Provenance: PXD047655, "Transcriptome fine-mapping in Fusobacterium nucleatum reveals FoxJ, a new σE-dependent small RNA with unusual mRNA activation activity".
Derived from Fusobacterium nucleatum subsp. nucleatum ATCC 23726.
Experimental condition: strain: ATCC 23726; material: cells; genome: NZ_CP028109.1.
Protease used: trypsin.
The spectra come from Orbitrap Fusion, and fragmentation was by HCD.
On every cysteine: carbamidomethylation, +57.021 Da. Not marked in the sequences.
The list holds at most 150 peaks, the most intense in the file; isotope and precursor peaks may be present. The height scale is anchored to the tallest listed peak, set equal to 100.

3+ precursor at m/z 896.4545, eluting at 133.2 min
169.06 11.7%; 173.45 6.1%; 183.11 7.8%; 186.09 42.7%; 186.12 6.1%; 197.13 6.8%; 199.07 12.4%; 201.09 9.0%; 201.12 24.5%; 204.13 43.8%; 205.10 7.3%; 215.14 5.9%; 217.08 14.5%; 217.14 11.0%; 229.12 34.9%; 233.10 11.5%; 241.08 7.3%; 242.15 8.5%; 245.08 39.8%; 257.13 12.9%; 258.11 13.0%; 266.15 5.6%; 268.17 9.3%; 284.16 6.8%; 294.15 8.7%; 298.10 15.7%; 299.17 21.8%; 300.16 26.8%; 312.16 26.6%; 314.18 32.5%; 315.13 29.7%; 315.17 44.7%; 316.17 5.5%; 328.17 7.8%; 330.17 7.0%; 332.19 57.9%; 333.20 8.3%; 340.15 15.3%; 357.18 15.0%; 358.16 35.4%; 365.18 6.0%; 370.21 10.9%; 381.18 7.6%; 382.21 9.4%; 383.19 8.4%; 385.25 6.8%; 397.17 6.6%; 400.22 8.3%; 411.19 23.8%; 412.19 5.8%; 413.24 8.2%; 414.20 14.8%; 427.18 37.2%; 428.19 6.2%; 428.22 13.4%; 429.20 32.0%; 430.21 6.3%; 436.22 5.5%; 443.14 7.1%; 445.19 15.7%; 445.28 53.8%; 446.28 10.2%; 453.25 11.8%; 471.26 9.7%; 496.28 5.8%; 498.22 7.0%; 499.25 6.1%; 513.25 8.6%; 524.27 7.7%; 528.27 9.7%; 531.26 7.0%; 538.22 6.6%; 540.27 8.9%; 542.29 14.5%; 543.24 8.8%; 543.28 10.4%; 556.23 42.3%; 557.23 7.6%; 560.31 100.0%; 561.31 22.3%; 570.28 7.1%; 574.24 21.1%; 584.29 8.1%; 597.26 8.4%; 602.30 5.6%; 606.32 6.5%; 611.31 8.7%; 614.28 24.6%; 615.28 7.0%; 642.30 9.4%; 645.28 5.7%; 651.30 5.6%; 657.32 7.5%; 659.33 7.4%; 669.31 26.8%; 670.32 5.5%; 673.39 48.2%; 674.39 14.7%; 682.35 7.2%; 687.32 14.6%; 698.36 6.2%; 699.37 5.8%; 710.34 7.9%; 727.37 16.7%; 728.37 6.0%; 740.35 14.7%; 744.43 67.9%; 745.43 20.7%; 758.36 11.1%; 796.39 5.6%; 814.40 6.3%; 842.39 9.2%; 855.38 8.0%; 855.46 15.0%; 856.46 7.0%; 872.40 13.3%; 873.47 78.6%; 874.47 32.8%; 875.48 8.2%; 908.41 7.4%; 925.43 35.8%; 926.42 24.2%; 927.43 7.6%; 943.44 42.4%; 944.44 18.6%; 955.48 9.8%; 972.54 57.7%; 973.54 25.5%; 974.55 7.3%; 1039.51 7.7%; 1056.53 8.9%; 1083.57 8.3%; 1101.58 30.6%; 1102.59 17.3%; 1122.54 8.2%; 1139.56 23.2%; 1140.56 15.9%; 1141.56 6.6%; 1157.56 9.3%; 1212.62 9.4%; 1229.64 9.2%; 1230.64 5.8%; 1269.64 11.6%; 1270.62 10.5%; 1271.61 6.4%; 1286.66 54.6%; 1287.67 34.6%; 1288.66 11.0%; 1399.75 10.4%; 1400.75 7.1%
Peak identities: y2+ 204.13, y3+ 332.19, y4+ 445.28, y5+ 560.31, y6+ 673.39, y7+ 744.43, y8+ 873.47, y9+ 972.54, y10+ 1101.58, y11+ 1229.64, y12+ 1286.66, y13+ 1399.75, b2+ 217.08, b3+ 330.17, b4+ 445.19, b5+ 574.24, b6+ 687.32, b7+ 758.36, b8+ 872.40, b9+ 943.44, b10+ 1056.53, b11+ 1157.56, y2-H2O+ 186.12, y3-H2O+ 314.18, y3-NH3+ 315.17, y8-H2O+ 855.46, y10-H2O+ 1083.57, y11-NH3+ 1212.62, y11-H2O++ 606.32, y12-NH3+ 1269.64, b2-H2O+ 199.07, b3-H2O+ 312.16, b4-H2O+ 427.18, b5-H2O+ 556.23, b6-H2O+ 669.31, b7-H2O+ 740.35, b8-NH3+ 855.38, b9-H2O+ 925.43, b11-H2O+ 1139.56, a6+ 659.33, int SI-H2O 183.11, int AN 186.09, int LT-H2O 197.13, int EA 201.09, int SI 201.12, int TM-CO 205.10, int LT 215.14, int ID 229.12, int TM 233.10, int IQ 242.15, int DE 245.08, int ANA 257.13, int QE 258.11, int IAN 299.17, int VEA 300.16, int GQE 315.13, int IDE-H2O 340.15, int QEV 357.18, int IDE 358.16, int IANA 370.21, int NALT 400.22, int VEAI 413.24, int GQEV 414.20, int EIAN 428.22, int DEIA 429.20, y3-NH3+ isotope 316.17, y3+ isotope 333.20, b4-H2O+ isotope 428.19, int DEIA isotope 430.21, y4+ isotope 446.28, b5-H2O+ isotope 557.23, y5+ isotope 561.31, b6-H2O+ isotope 670.32, y6+ isotope 674.39, y7+ isotope 745.43, y8-H2O+ isotope 856.46, y8+ isotope 874.47, y8+ 2nd isotope 875.48, b9+ isotope 944.44, y9+ isotope 973.54, y9+ 2nd isotope 974.55, y10+ isotope 1102.59, b11-H2O+ isotope 1140.56, b11-H2O+ 2nd isotope 1141.56, y11+ isotope 1230.64, y12+ isotope 1287.67, y12+ 2nd isotope 1288.66, y13+ isotope 1400.75
Candidates: {"ESIDEIANALTMIGQEVEAIDIQGK": 0.99}
Chemical formula: C114H191N29O43S
Precursor error: +1.7 ppm
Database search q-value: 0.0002
Taxon: Fusobacterium nucleatum
Precursor neutral mass: 2686.342 Da